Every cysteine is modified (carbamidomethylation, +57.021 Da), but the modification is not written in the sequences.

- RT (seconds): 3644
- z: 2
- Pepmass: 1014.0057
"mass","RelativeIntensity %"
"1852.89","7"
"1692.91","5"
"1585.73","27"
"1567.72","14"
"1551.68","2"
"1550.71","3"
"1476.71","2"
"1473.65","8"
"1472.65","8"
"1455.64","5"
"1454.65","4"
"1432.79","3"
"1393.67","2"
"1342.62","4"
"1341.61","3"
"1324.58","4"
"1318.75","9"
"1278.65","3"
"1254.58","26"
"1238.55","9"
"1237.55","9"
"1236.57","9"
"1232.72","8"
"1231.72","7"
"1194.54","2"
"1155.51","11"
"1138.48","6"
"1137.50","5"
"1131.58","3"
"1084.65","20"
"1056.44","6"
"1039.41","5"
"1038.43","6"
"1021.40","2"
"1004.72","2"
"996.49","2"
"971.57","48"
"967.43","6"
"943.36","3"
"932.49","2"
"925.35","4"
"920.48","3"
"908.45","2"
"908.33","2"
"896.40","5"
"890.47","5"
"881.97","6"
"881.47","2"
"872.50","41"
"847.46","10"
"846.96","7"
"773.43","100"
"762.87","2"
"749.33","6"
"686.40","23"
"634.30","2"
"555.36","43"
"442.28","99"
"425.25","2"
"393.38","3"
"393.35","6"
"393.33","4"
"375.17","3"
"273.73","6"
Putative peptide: SCSPYNSFIVVSMLPAVR
Posterior probability: 0.99
Modifications: only the fixed ones | Explained intensity: 89% | Cleavages seen: 13 of 17 | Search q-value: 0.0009
Fragment ions: 375.17 = internal PYN, 425.25 = y4-NH3, 442.28 = y4, 555.36 = y5, 686.40 = y6, 773.43 = y7, 846.96 = y15++, 847.46 = y15++ iso1, 872.50 = y8, 881.47 = y16-H2O++, 881.97 = y16-NH3++, 890.47 = y16++, 925.35 = b8-H2O, 943.36 = b8, 971.57 = y9, 1038.43 = b9-H2O, 1039.41 = b9-NH3, 1056.44 = b9, 1084.65 = y10, 1137.50 = b10-H2O, 1138.48 = b10-NH3, 1155.51 = b10, 1231.72 = y11, 1232.72 = y11 iso1, 1236.57 = b11-H2O, 1237.55 = b11-NH3, 1238.55 = b11-NH3 iso1, 1254.58 = b11, 1318.75 = y12, 1324.58 = b12-NH3, 1341.61 = b12, 1342.62 = b12 iso1, 1432.79 = y13, 1454.65 = b13-H2O, 1455.64 = b13-H2O iso1, 1472.65 = b13, 1473.65 = b13 iso1, 1567.72 = b14-H2O, 1585.73 = b14, 1692.91 = y15, 1852.89 = b17

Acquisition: The sample was obtained from Mus musculus. Urine exosomes isolated by differential ultracentrifugation, DTT-treated, urea-denatured, reduced, alkylated, trypsin digested, C18 cleanup; nano-HPLC coupled to LTQ XL Orbitrap, CID top3, label-free quantitation, triplicate runs. Conditions of this sample: genotype: humanized sickle cell disease (Townes); material: urinary exosomes. Proteins were subjected to digestion with trypsin. MS2 fragmentation method: CID.